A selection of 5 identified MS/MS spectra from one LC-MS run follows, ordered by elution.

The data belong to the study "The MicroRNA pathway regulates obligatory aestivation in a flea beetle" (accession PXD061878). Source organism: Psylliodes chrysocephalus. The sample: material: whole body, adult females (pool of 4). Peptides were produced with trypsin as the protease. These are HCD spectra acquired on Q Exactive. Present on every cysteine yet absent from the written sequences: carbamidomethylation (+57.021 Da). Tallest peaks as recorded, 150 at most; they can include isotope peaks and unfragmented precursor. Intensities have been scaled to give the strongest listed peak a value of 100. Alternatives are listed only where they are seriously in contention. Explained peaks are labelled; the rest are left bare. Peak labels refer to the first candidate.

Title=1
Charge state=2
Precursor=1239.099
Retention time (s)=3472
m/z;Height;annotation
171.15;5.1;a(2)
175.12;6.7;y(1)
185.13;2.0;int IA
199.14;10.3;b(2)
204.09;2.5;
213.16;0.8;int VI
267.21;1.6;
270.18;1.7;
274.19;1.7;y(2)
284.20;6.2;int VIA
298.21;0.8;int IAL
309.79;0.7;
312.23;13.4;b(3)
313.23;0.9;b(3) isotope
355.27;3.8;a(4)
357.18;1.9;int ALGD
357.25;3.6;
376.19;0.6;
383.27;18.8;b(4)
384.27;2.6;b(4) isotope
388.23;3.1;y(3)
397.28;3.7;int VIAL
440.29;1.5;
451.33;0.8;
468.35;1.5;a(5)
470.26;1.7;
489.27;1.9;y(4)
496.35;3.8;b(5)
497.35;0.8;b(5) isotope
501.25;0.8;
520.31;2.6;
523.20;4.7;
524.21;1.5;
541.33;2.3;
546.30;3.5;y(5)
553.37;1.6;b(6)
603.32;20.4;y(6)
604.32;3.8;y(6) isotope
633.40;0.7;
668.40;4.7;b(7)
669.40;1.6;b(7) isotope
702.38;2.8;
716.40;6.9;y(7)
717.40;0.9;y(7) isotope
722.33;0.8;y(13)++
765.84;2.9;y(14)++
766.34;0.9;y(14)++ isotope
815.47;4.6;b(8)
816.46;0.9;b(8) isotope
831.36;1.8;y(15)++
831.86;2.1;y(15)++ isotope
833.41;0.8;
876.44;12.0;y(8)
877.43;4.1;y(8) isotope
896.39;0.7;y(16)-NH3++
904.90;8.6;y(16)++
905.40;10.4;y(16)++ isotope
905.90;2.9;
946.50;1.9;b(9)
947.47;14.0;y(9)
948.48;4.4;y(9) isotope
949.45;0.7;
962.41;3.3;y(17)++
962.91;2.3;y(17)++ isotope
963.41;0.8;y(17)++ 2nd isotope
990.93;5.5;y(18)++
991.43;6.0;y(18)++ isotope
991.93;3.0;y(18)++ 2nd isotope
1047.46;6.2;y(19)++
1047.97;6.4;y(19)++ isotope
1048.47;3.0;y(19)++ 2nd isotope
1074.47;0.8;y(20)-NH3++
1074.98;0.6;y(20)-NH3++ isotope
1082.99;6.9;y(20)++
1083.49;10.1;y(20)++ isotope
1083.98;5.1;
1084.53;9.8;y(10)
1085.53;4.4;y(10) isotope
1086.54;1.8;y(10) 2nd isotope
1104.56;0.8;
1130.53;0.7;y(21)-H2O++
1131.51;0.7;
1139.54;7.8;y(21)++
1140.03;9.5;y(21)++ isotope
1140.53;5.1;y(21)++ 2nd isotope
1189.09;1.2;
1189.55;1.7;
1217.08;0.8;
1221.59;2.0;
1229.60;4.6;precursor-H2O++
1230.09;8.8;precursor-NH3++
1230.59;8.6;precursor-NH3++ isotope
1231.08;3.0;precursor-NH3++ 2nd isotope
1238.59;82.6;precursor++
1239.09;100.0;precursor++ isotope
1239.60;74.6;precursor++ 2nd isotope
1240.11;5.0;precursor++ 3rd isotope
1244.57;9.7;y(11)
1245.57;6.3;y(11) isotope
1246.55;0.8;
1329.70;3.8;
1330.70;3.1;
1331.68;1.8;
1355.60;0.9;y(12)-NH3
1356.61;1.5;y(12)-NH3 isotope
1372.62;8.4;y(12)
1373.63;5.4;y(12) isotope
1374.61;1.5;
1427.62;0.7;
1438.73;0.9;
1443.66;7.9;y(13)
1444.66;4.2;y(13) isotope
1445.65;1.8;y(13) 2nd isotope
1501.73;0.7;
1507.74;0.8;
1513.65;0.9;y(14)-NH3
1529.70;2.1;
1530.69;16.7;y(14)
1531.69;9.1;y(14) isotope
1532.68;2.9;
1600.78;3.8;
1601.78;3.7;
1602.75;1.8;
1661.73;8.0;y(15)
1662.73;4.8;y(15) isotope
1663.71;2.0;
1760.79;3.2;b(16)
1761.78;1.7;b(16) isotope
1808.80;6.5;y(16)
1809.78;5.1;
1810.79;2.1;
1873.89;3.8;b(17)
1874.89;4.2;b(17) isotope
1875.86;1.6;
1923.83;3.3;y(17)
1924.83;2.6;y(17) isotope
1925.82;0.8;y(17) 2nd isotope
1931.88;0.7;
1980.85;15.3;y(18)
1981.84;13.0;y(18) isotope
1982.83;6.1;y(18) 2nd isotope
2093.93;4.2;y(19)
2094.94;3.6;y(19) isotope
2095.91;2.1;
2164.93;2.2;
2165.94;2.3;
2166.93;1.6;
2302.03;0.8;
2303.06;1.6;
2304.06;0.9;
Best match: VVIALGDFMSAQCHACIGGTNVR with an M+1 precursor - almost certain, 99%
Calculated mass: 2475.1821 Da
Explained intensity: 88%
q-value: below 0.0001
Observed mass: 2476.183 Da (M+1 peak)

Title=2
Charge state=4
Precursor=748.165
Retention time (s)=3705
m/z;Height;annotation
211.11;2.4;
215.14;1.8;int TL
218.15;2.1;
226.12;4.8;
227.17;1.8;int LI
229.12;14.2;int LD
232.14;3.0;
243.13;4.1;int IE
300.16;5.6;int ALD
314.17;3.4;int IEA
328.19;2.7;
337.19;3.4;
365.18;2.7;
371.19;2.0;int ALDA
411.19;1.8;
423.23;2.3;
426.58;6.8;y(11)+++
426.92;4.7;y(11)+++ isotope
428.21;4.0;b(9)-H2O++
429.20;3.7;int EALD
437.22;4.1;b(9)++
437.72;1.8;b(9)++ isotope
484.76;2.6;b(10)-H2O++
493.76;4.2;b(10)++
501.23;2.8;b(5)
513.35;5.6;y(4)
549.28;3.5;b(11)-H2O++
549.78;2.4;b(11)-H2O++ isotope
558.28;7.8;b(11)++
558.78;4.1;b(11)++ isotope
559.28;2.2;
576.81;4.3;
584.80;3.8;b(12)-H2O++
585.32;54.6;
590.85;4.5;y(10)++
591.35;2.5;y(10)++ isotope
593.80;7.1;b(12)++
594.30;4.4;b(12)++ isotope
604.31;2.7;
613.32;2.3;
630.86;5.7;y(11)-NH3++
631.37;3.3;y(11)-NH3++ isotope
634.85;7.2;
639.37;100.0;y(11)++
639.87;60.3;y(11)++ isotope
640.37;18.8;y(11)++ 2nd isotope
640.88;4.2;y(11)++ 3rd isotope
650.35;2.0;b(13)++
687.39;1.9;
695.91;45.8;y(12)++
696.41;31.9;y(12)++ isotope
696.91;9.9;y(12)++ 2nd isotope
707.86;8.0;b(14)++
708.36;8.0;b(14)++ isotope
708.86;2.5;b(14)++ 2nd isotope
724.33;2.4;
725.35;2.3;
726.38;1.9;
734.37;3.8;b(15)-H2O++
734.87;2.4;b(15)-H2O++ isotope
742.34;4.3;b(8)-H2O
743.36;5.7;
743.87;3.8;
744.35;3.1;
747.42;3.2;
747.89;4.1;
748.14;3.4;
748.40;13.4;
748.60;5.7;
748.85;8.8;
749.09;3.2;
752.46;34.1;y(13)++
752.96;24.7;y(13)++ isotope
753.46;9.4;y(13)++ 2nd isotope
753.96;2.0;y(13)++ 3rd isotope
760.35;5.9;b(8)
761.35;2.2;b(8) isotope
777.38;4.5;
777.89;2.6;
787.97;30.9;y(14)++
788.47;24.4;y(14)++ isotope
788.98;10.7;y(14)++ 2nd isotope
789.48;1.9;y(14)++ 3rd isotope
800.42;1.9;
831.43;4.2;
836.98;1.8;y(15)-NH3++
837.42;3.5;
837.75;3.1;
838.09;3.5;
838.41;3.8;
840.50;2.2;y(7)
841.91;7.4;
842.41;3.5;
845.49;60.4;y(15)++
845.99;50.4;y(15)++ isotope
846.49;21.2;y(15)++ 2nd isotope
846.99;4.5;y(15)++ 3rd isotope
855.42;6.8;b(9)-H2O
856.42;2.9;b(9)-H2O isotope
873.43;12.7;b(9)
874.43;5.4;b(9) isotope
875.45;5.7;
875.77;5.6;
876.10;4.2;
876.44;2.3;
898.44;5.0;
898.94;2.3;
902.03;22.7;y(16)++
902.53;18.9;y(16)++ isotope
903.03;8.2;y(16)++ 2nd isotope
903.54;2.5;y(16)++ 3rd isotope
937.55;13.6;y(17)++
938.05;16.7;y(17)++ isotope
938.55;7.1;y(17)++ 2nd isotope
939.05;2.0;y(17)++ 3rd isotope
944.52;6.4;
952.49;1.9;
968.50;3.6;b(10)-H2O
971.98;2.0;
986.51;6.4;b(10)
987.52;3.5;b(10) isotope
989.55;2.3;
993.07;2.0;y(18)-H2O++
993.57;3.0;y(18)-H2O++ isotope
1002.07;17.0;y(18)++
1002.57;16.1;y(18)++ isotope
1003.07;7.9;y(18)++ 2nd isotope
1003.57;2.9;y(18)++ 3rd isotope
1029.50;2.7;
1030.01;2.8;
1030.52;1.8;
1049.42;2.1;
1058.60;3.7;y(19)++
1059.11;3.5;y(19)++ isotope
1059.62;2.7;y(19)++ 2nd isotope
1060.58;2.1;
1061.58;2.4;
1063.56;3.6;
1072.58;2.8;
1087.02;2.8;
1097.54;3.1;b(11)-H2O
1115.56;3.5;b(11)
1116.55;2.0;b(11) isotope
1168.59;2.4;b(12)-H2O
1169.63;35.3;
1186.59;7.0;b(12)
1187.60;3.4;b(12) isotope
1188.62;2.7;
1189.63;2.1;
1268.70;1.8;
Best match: EGKGEGTTLIEALDAILPPSRPTEKPLR with an M+1 precursor - almost certain, 99%
Calculated mass: 2987.6291 Da
Explained intensity: 75%
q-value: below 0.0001
Observed mass: 2988.631 Da (M+1 peak)

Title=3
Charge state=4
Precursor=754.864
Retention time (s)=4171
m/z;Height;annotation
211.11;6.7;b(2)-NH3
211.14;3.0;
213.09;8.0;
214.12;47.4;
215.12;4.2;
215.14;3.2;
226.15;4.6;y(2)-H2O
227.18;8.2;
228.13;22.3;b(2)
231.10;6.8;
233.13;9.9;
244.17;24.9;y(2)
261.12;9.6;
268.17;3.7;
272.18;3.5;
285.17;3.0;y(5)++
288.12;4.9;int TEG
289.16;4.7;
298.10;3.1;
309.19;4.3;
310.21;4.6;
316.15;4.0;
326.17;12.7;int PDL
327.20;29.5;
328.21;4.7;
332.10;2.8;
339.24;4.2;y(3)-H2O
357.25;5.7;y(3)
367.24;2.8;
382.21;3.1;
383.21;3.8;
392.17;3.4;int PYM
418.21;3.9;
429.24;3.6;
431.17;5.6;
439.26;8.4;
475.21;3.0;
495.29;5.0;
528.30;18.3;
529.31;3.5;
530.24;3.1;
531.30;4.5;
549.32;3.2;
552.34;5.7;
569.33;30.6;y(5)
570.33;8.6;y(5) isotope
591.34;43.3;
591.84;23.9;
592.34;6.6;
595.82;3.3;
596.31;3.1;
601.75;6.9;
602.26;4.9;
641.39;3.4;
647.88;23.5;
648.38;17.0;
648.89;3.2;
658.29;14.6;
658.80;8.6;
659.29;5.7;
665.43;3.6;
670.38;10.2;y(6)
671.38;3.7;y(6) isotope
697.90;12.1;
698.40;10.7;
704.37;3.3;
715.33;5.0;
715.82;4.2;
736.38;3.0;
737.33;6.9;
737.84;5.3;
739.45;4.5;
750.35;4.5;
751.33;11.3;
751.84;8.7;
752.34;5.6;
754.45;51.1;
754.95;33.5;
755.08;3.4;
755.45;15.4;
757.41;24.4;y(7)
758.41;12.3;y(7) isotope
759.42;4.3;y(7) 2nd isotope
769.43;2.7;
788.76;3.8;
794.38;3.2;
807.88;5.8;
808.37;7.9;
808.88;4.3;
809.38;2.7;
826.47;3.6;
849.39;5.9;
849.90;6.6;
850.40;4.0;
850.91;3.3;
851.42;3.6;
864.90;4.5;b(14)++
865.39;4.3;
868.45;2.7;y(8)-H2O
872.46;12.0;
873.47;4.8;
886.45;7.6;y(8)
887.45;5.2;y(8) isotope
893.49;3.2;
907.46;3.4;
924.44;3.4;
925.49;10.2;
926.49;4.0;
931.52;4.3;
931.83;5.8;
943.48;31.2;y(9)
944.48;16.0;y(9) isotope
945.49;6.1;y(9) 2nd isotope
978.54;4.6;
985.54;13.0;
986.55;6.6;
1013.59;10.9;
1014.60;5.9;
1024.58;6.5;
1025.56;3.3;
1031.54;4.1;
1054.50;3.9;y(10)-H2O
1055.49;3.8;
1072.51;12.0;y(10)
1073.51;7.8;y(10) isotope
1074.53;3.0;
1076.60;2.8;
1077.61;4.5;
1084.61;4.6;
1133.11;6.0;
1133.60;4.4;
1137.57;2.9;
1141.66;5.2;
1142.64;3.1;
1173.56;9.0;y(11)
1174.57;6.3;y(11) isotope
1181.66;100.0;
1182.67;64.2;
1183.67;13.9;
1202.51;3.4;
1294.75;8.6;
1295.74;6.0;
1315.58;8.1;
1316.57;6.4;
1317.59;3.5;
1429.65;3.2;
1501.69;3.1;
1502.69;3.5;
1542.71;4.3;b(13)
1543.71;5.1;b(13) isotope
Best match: INPYMSSPCHIELWLTEGESTPDLPK with an M+2 precursor - almost certain, 99%
Calculated mass: 3013.4201 Da
Explained intensity: 23%
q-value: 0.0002
Observed mass: 3015.427 Da (M+2 peak)

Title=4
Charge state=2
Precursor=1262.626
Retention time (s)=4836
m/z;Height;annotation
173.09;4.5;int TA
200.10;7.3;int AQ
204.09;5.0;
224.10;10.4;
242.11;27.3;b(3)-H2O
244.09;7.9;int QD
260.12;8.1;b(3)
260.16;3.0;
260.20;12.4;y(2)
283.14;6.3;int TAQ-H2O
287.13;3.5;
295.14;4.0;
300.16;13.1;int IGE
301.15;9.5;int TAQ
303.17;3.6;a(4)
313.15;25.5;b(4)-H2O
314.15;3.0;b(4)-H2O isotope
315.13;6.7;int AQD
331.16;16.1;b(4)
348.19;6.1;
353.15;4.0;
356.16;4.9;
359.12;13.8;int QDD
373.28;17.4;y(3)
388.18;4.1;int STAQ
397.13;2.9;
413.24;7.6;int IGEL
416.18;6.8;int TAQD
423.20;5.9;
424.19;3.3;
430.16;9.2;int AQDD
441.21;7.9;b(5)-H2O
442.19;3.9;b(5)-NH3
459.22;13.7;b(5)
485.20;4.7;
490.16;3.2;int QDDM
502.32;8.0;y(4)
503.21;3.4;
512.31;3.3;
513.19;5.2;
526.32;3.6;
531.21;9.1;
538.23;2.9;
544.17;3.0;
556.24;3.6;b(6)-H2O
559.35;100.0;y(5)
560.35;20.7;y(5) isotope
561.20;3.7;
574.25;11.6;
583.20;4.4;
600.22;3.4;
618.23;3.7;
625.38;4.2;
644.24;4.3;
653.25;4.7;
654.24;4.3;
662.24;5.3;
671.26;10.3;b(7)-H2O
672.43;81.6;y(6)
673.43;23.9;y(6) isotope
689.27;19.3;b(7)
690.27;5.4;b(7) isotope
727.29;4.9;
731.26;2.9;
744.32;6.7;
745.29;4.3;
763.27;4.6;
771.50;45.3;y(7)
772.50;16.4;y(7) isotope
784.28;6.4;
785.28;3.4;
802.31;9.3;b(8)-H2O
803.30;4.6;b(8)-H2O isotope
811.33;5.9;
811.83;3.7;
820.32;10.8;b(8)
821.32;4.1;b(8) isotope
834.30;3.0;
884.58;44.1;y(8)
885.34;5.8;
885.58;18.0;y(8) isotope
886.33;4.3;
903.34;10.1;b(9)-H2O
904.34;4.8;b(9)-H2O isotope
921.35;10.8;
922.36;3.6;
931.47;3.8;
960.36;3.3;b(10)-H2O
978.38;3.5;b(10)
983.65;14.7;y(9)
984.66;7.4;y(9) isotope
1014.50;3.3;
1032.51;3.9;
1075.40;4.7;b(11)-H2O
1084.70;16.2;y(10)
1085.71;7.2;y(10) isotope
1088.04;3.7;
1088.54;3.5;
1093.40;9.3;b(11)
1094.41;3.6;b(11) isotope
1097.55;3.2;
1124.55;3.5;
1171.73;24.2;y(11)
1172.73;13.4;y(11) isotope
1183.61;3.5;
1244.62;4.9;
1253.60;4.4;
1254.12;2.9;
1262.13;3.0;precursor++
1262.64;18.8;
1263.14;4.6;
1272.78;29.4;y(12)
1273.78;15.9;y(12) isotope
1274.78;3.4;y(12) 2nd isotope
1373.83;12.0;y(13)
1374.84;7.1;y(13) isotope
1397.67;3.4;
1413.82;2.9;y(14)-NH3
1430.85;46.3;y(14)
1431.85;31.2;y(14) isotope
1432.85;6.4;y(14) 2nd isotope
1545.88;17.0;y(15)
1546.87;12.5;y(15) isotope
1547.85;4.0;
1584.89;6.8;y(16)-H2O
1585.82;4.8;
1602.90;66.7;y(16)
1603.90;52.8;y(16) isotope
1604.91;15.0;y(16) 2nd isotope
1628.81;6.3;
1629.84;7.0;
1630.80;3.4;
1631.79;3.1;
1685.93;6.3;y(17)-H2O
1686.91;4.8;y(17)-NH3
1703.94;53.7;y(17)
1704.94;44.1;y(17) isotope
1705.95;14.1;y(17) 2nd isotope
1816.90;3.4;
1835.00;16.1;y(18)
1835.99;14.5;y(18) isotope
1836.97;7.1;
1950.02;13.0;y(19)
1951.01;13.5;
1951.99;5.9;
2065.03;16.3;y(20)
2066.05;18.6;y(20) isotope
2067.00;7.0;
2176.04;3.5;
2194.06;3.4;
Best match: ASTAQDDMTGDGTTSTVLVIGELLK with an M+1 precursor - almost certain, 99%
Calculated mass: 2522.2422 Da
Explained intensity: 79%
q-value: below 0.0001
Observed mass: 2523.237 Da (M+1 peak)

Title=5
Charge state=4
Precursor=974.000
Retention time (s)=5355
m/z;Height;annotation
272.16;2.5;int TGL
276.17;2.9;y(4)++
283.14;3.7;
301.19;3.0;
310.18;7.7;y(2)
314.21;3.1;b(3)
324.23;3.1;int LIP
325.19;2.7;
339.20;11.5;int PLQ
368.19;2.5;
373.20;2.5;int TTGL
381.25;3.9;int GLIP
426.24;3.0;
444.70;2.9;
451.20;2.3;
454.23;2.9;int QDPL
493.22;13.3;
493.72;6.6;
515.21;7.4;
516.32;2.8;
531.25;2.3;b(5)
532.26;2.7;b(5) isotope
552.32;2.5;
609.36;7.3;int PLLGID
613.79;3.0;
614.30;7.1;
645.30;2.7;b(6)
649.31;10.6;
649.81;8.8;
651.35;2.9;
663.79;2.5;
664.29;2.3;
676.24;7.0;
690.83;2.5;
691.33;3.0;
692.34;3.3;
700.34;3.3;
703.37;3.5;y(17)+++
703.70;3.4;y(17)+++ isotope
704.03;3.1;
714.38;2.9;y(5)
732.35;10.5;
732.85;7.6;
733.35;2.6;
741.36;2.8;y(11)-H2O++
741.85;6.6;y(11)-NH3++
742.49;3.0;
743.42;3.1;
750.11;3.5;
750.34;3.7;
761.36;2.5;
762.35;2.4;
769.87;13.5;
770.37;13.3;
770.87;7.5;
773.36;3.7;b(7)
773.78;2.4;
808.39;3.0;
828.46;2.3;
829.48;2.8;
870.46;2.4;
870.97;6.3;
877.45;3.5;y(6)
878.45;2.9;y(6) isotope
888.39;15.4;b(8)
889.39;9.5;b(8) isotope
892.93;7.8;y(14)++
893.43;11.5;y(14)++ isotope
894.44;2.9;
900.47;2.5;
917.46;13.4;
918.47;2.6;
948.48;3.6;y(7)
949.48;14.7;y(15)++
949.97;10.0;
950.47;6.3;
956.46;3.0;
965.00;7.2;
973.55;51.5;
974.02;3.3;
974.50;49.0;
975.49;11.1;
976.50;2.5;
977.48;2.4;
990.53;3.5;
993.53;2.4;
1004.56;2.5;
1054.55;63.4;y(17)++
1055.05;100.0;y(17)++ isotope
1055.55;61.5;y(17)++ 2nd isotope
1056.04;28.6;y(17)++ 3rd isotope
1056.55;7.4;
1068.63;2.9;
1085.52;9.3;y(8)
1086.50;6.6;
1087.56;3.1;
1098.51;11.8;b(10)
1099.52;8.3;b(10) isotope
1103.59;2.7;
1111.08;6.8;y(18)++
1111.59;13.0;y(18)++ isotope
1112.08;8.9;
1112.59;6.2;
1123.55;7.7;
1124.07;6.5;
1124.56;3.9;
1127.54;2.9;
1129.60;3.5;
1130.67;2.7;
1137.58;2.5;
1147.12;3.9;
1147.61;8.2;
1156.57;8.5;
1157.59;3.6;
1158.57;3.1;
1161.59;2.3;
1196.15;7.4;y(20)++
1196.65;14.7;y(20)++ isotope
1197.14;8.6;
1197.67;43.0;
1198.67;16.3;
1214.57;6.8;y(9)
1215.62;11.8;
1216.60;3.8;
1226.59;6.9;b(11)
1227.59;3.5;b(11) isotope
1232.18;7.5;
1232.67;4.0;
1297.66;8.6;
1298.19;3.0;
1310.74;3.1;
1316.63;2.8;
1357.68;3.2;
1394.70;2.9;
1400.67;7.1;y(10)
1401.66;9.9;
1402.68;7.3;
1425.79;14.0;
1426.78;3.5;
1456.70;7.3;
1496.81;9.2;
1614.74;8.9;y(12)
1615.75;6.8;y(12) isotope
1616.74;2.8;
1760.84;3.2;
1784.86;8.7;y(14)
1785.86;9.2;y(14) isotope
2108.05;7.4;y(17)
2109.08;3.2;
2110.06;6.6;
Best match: IVTCGNQDPLQATTGLIPLLGIDVWEHAYYLQYK with an M+3 precursor - almost certain, 98%
Calculated mass: 3888.9760 Da
Explained intensity: 45%
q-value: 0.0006
Observed mass: 3891.971 Da (M+3 peak)